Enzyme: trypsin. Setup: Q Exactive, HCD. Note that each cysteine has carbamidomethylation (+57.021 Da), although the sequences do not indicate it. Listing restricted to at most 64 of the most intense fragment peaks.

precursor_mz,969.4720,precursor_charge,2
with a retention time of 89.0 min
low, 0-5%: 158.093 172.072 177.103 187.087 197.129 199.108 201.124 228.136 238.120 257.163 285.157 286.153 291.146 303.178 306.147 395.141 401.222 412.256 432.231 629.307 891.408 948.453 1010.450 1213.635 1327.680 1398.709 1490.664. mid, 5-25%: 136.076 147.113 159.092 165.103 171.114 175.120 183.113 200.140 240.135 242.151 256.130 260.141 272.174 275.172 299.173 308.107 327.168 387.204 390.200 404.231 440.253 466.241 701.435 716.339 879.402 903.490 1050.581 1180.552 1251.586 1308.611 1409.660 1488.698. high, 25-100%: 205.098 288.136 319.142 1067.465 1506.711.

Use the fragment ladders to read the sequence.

Neutral precursor mass: 1936.929 Da, from m/z 969.4720 at charge 2+.

Stepping through the y ions from the C-terminus, beginning from water plus a proton (19.018):
y1 175.120: +156.102 = R
y2 303.178: +128.058 = Q
y3 466.241: +163.063 = Y
y4 629.307: +163.066 = Y
y5 716.339: +87.032 = S
y6 879.402: +163.063 = Y
y7 1010.450: +131.048 = M
y8 1067.465: +57.015 = G
y9 1180.552: +113.087 = L/I
y10 1251.586: +71.034 = A
y11 1308.611: +57.025 = G
y12 1409.660: +101.049 = T
y13 1506.711: +97.051 = P
The whole peptide (MH+) lies 431.23 above the last y ion, matching a gap of unknown composition

Reading the b ions from the N-terminus, with a proton (1.007) as the start:
b2 205.098: +204.091 = a gap, perhaps F + G
b3 319.142: +114.044 = N
b4 432.231: +113.089 = L/I

From these steps alone: {204.091}NLPTGALGMYSYYQR. Mass does not tell L from I, so L stands for either.

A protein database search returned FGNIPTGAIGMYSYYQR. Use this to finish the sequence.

The gap of 204.091 is FG, calculated 204.090.
Peptide mass: 1936.914 Da (calculated).

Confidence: very strong
Ion assignments: 1506.711 = y13, 319.142 = b3, 1067.465 = y8, 205.098 = b2, 404.231 = a4, 327.168 = internal PTGA, 175.120 = y1, 200.140 = internal NI-CO, 1180.552 = y9, 1308.611 = y11, 136.076 = immonium Y, 1409.660 = y12, 879.402 = y6, 242.151 = internal GAI, 1488.698 = y13-H2O, 716.339 = y5, 299.173 = internal GAIG, 171.114 = internal IG, 440.253 = internal PTGAI, 1251.586 = y10, 466.241 = y3, 256.130 = internal PTG, 238.120 = internal PTG-H2O, 177.103 = a2, 291.146 = a3, 432.231 = b4, 1010.450 = y7, 199.108 = internal PT, 187.087 = b2-H2O, 629.307 = y4, 303.178 = y2, 228.136 = internal NI, 158.093 = y1-NH3, 172.072 = internal GN, 286.153 = y2-NH3, 285.157 = internal GNI